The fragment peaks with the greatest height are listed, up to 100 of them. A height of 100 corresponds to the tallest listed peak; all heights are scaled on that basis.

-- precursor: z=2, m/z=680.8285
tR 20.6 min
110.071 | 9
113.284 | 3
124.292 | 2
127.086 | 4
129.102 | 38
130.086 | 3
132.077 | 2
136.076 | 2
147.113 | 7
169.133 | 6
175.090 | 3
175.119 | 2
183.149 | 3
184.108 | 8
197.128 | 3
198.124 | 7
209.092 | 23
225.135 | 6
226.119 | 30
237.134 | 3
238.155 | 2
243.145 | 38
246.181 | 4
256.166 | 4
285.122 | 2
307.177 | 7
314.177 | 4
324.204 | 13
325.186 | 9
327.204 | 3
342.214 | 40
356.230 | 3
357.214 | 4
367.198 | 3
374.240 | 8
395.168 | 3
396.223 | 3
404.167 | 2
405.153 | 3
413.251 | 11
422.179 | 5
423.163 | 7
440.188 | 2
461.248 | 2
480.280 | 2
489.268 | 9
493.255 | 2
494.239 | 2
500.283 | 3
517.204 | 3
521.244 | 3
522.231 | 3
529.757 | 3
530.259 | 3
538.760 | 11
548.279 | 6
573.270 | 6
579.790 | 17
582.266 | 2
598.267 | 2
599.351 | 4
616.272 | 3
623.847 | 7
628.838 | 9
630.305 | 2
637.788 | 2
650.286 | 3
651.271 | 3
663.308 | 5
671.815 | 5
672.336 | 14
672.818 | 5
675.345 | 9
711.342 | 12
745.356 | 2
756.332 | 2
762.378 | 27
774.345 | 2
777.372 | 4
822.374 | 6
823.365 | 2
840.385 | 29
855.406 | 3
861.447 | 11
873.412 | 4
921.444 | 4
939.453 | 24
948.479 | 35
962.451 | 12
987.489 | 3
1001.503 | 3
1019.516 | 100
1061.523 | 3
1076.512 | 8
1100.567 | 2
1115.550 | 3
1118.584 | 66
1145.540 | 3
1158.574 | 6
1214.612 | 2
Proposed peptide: AMPVGQFAGSHMK
How sure: 60%
Alternative assignments: none found
Fragment matches:
| m/z | ion |
|---|---|
| 110.071 | imm. H |
| 129.102 | y1-H2O+ |
| 130.086 | y1-NH3+ |
| 147.113 | y1+ |
| 175.090 | a2+ |
| 579.790 | y11++ |
| 630.305 | y6+ |
| 777.372 | y7+ |
| 962.451 | y9+ |
| 1061.523 | y10+ |
| 1158.574 | y11+ |

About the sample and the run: The study's record names Cellulophaga lytica and Pseudosulfitobacter pseudonitzschiae. Recorded for this sample: material: cells from agar colonies; medium: RMAR agar (1.2% agar). Cleaved with trypsin. Run on Orbitrap Exploris 480, fragmented with HCD.